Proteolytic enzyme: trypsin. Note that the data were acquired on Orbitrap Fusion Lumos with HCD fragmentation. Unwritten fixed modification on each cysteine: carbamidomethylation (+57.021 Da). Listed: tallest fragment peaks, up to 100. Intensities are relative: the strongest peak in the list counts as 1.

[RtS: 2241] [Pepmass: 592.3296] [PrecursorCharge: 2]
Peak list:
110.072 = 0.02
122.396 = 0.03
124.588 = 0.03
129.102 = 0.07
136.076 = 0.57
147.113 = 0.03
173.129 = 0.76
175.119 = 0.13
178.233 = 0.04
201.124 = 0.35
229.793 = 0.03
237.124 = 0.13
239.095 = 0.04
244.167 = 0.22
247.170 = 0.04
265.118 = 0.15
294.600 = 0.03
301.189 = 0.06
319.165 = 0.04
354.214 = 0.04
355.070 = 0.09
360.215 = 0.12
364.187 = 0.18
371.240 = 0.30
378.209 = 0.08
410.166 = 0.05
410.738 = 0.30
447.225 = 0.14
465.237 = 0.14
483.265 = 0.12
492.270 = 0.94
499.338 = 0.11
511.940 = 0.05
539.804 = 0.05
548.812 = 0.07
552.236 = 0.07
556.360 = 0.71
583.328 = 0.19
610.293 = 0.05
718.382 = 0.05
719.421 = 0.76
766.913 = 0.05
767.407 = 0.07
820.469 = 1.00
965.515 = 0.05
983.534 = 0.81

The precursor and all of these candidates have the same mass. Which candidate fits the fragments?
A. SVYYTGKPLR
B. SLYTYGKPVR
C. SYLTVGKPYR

B

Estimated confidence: high
Ion assignments: 175.119: y1; 371.240: y3; 499.338: y4; 556.360: y5; 719.421: y6; 360.215: y6++; 820.469: y7; 410.738: y7++; 983.534: y8; 492.270: y8++; 548.812: y9++; 201.124: b2; 364.187: b3; 465.237: b4; 354.214: y3-NH3; 965.515: y8-H2O; 483.265: y8-H2O++; 539.804: y9-H2O++; 447.225: b4-H2O; 610.293: b5-H2O; 173.129: a2; 583.328: parent-H2O++; 237.124: YT-CO internal; 265.118: YT internal; 136.076: imm Y